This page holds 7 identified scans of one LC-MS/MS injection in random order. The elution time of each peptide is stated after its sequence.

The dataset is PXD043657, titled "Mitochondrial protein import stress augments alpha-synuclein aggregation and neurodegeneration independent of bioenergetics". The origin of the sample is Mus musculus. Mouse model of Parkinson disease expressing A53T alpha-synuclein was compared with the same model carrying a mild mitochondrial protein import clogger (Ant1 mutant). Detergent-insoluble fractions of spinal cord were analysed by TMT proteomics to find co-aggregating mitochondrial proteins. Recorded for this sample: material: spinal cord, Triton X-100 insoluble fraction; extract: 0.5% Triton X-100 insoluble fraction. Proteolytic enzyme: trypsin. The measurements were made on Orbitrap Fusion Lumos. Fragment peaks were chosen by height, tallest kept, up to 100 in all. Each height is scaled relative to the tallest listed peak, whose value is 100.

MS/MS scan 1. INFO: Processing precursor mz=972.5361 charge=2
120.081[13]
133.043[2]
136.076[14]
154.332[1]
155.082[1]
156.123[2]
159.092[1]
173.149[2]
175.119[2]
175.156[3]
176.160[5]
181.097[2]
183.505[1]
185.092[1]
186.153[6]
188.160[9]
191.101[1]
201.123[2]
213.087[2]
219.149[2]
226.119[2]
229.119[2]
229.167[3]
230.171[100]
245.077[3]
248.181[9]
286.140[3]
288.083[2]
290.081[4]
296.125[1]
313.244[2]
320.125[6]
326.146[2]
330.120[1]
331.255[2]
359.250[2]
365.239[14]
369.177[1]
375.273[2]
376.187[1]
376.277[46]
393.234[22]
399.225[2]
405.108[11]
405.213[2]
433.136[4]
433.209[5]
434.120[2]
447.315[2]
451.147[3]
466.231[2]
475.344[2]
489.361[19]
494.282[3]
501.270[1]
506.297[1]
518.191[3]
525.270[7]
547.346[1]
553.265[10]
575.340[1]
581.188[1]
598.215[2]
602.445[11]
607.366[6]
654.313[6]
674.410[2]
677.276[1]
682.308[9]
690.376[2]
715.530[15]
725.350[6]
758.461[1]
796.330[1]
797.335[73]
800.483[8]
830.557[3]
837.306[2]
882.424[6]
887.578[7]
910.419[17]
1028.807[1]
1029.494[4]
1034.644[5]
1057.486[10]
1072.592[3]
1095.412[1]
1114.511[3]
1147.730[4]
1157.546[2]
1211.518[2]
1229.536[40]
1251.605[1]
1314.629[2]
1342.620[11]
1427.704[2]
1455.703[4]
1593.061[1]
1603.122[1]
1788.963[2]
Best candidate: (tmt)-YC(cam)EDLFGDLLLK(tmt) - very high
Fragment annotation: tag ion 230.171, b(4) 797.335, y(1) 376.277, b(8) 1229.536, b(1) 393.234, y(2) 489.361, b(5) 910.419, y(4) 715.530, a(1) 365.239, imm. Y 136.076, imm. F 120.081, y(3) 602.445, internal-C(cam)ED 405.108, b(9) 1342.620, b(6) 1057.486, b(2) 553.265, b(3) 682.308, y(6) 887.578, a(2) 525.270, a(3) 654.313, a(5) 882.424, internal-FGD 320.125, internal-DLFG 433.209, y(7) 1034.644, y(8) 1147.730, a(6) 1029.494, internal-C(cam)E 290.081, b(10) 1455.703, internal-GDL 286.140, y(5) 830.557, b(7) 1114.511, internal-ED 245.077, internal-C(cam)EDL 518.191, imm. C(cam) 133.043, internal-DL-28 201.123, internal-DL 229.119, a(9) 1314.629, a(10) 1427.704, internal-GDLL 399.225, b(8)-18 1211.518, y(1)-17 359.250, internal-DLF 376.187
Eluted at 128.2 min

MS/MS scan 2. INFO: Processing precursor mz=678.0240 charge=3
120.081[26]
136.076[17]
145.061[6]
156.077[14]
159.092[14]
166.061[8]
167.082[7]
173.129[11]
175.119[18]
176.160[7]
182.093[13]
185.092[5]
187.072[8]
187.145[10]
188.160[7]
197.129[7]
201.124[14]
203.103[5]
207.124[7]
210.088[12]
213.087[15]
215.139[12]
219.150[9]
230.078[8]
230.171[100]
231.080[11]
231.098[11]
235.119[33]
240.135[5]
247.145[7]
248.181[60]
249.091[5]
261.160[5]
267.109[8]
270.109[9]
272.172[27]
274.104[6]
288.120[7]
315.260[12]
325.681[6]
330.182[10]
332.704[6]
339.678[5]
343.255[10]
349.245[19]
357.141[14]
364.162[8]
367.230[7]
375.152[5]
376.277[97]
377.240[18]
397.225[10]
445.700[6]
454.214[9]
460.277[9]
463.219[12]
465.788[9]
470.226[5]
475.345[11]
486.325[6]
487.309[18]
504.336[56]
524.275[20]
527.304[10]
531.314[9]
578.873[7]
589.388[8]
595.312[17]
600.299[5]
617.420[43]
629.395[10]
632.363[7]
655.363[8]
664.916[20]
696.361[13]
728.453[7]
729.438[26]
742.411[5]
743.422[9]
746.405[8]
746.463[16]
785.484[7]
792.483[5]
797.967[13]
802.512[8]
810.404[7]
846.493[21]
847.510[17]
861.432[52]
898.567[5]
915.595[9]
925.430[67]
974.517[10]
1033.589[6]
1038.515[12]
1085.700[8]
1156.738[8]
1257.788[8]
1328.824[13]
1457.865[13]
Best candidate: (tmt)-FM(ox)ATNDLM(ox)TELQK(tmt) - very high
Fragment annotation: tag ion 230.171, y(1) 376.277, b(6) 925.430, y(2) 504.336, b(6)-64 861.432, y(3) 617.420, y(4)-17 729.438, imm. F 120.081, b(2) 524.275, a(1) 349.245, b(1) 377.240, y(2)-17 487.309, b(3) 595.312, y(5) 847.510, y(4) 746.463, b(4) 696.361, b(7) 1038.515, b(7)-64 974.517, b(3)-64 531.314, b(2)-64 460.277, b(5)-64 746.405, b(5) 810.404, y(4)-18 728.453, b(4)-64 632.363, y(2)-18 486.325
Eluted at 93.2 min

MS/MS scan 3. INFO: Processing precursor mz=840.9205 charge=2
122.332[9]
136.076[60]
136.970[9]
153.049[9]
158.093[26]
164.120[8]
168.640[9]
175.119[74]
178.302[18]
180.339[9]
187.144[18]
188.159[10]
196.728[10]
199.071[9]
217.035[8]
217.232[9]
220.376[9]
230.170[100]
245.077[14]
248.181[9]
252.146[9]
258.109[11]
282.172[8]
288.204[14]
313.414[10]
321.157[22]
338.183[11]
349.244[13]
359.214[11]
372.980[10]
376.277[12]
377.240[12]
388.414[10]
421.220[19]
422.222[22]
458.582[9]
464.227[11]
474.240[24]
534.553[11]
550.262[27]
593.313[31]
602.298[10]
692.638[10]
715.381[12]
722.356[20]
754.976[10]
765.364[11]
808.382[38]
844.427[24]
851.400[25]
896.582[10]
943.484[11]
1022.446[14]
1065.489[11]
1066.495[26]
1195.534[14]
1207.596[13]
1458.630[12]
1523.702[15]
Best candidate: (tmt)-EDQLEYQEELR - very high
Fragment annotation: tag ion 230.170, y(1) 175.119, imm. Y 136.076, y(1)-17 158.093, b(5) 844.427, b(2) 474.240, y(2) 288.204, y(9) 1207.596, b(4) 715.381, b(1) 359.214, b(3) 602.298
Eluted at 75.8 min

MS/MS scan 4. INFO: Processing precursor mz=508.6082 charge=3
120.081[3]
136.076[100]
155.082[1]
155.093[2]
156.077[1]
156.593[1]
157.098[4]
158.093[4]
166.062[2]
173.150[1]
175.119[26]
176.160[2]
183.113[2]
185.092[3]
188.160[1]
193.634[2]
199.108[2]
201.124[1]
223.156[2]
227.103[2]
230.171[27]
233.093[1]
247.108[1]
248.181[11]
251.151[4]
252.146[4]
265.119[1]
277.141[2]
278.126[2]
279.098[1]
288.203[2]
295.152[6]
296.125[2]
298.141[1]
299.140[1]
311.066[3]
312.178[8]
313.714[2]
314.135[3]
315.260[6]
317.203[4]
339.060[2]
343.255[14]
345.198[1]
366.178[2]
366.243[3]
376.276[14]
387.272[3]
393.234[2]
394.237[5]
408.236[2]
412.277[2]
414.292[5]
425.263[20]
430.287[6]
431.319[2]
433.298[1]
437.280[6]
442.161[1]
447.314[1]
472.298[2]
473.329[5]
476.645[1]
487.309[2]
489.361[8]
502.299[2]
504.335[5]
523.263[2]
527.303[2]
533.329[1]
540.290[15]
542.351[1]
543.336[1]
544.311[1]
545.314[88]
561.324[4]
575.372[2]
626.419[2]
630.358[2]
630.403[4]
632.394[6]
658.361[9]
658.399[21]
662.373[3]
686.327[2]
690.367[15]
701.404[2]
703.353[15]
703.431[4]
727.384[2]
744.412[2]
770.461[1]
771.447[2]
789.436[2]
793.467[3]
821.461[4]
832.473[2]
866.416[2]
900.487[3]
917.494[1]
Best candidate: (tmt)-LSDLYYDIHR - very high
Fragment annotation: imm. Y 136.076, b(3) 545.314, tag ion 230.171, y(1) 175.119, b(4) 658.399, y(3) 425.263, y(5) 703.353, y(4) 540.290, b(1) 343.255, y(2) 312.178, a(1) 315.260, y(2)-17 295.152, b(2) 430.287, a(4) 630.403, b(5) 821.461, y(1)-17 158.093, internal-IH 251.151, a(5) 793.467, y(6) 866.416, y(3)-17 408.236, internal-IH-28 223.156, y(4)-17 523.263, y(5)-17 686.327, b(3)-18 527.303, internal-DIH 366.178, b(2)-18 412.277, internal-YD 279.098, internal-YYD 442.161, y(2)^2 156.593
Further peaks fit a co-eluting peptide: (tmt)-IEADLEHLK(tmt), 3+, precursor 509.31. Ions: y(1) 376.276, b(2) 472.298, y(2) 489.361, b(3) 543.336, y(3) 626.419, b(4) 658.361, b(5) 771.447, b(6) 900.487
Eluted at 90.3 min

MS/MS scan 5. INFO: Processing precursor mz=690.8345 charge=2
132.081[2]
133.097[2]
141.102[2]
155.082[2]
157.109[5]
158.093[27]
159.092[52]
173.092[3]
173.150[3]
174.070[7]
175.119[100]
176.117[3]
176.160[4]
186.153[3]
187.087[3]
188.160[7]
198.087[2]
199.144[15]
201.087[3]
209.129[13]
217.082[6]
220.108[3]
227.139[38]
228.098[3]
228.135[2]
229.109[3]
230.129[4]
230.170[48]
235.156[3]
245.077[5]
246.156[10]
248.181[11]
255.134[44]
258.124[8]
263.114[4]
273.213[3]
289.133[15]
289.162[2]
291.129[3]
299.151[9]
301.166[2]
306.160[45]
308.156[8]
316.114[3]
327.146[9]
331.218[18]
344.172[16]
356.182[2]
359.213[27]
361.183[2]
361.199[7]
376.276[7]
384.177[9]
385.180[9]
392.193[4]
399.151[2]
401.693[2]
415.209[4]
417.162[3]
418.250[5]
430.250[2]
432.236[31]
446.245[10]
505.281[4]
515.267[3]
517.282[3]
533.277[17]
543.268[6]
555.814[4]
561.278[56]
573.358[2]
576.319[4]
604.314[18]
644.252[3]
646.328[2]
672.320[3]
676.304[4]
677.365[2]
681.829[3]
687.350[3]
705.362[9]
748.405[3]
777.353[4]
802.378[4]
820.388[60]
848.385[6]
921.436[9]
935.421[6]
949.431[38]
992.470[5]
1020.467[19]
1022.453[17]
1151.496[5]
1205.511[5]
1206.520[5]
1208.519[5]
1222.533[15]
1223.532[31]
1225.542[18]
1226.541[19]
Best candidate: (tmt)-ESSATDEAWR - very high
Fragment annotation: y(1) 175.119, b(6) 820.388, y(4) 561.278, imm. W 159.092, tag ion 230.170, b(7) 949.431, y(3) 432.236, y(1)-17 158.093, b(1) 359.213, b(8) 1020.467, b(4) 604.314, a(1) 331.218, b(3) 533.277, y(9) 1022.453, y(2)-17 344.172, b(2) 446.245, a(7) 921.436, b(5) 705.362, internal-AW 258.124, y(2) 361.199, y(7) 848.385, y(4)-18 543.268, internal-TD 217.082, y(8) 935.421, a(8) 992.470, internal-DE 245.077, a(2) 418.250, y(1)-18 157.109, a(4) 576.319, b(6)-18 802.378, internal-AW-28 230.129, y(3)-17 415.209, a(3) 505.281, y(5) 676.304, y(6) 777.353, internal-DEA 316.114, b(5)-18 687.350, internal-EA 201.087, internal-ATDE 417.162, b(3)-18 515.267, internal-AT 173.092, parent-18^2 681.829, internal-AT-18 155.082, a(5) 677.365
Eluted at 44.2 min

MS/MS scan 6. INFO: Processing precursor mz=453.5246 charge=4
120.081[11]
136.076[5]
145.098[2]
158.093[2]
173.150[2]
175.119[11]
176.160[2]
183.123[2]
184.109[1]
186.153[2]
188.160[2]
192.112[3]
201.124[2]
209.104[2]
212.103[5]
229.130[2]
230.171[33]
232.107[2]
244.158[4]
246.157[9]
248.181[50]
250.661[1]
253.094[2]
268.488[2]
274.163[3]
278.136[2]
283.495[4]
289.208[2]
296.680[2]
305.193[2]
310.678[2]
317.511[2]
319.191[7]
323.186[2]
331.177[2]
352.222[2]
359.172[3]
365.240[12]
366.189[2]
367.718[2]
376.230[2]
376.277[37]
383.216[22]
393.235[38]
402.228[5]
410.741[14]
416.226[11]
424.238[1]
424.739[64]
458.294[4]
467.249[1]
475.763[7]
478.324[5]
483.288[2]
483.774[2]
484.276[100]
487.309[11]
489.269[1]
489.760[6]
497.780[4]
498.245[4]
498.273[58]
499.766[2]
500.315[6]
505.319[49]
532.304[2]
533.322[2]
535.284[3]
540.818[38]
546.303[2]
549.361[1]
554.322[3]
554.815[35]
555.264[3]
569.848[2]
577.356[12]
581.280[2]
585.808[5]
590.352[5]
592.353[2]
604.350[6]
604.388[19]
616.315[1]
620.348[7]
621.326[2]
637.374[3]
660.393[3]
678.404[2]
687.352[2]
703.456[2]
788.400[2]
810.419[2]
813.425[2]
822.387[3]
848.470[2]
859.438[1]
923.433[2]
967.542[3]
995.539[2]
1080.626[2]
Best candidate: (tmt)-NRHPNFLVVEK(tmt) - very high
Fragment annotation: b(5)^2 424.739, b(6)^2 498.273, y(2) 505.319, y(1) 376.277, b(7)^2 554.815, tag ion 230.171, y(3) 604.388, b(5)-17^2 416.226, imm. F 120.081, y(2)-18 487.309, b(3)^2 319.191, b(3)-17 620.348, b(8)^2 604.350, b(6)-17^2 489.760, b(2) 500.315, internal-PN 212.103, b(5)^3 283.495, y(2)-18^2 244.158, a(6) 967.542, internal-PNF 359.172, b(3) 637.374, y(4) 703.456, b(4)^2 367.718, b(5) 848.470, b(3)-17^2 310.678, b(6) 995.539, b(2)-17 483.288, b(7)-17^2 546.303, b(6)-18^2 489.269, b(2)^2 250.661, internal-PN-28 184.109
Eluted at 60.0 min

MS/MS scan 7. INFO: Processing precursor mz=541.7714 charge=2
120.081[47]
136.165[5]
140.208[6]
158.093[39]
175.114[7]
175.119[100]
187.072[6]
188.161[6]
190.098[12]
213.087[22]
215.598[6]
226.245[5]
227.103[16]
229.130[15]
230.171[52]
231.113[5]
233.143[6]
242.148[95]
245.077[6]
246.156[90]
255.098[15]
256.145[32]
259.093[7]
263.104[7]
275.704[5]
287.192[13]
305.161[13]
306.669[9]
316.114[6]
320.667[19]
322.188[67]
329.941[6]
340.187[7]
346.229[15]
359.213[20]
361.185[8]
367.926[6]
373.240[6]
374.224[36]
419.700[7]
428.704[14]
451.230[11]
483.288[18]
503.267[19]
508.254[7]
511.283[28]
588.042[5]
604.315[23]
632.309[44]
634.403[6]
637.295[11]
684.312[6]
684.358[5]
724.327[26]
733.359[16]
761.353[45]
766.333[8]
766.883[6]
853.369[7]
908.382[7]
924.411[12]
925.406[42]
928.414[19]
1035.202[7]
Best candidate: (tmt)-ESGEEFR - very high
Fragment annotation: y(1) 175.119, y(2) 322.188, tag ion 230.171, imm. F 120.081, b(5) 761.353, b(4) 632.309, y(1)-17 158.093, y(6) 724.327, a(4) 604.315, b(1) 359.213, b(3) 503.267, a(5) 733.359, y(2)-17 305.161, y(5) 637.295, y(3) 451.230, internal-GEE 316.114
Eluted at 27.2 min